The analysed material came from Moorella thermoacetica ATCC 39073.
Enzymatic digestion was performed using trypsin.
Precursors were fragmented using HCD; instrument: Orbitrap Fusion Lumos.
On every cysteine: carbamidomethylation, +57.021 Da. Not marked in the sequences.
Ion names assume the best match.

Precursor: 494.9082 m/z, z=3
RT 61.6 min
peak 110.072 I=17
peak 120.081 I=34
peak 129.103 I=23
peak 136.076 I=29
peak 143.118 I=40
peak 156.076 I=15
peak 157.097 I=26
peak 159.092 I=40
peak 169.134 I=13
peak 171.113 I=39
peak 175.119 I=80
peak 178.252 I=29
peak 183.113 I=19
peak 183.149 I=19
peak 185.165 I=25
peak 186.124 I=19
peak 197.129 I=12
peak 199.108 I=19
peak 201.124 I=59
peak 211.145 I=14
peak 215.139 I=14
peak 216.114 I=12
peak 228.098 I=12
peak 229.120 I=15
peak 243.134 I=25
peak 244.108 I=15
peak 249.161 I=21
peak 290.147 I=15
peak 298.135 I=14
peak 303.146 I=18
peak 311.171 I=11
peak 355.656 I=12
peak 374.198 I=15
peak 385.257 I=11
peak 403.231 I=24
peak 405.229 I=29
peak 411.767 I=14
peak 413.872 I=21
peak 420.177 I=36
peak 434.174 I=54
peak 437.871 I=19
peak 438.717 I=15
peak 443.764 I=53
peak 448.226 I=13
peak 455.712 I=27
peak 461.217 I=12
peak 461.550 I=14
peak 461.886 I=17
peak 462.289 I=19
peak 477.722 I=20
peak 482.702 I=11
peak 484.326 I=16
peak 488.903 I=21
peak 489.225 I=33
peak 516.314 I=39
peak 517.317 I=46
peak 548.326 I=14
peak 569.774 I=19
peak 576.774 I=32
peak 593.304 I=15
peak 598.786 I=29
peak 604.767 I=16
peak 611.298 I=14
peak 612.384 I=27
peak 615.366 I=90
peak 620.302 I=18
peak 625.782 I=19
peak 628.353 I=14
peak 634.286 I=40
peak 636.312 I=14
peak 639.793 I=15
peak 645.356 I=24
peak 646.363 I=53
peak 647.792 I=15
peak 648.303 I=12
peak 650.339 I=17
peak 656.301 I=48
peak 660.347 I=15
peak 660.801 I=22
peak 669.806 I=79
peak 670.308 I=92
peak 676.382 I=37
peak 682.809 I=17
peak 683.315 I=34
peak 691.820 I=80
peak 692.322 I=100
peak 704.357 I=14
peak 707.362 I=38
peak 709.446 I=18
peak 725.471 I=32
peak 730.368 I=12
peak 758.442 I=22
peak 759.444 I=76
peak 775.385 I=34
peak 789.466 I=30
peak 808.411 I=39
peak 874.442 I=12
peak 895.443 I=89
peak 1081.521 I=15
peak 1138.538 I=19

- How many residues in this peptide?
  Residue count: 14.

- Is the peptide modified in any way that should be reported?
  No modification to report.

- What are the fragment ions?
  692.322 [y13^2+]; 895.443 [y8]; 159.092 [W immonium]; 808.411 [y7]; 707.362 [y6]; 683.315 [y13-18^2+]; 120.081 [F immonium]; 157.097 [b2]; 129.103 [a2]; 488.903 [precursor-18^3+]; 569.774 [y10^2+]; 1138.538 [y10]; 620.302 [y11^2+]; 303.146 [y2]; 110.072 [H immonium]; 461.886 [y13^3+]; 650.339 [y5]; 1081.521 [y9]; 611.298 [y11-18^2+]; 448.226 [y8^2+]

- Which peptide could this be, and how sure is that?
  1. VGSTGWSTGPHLHF: near certain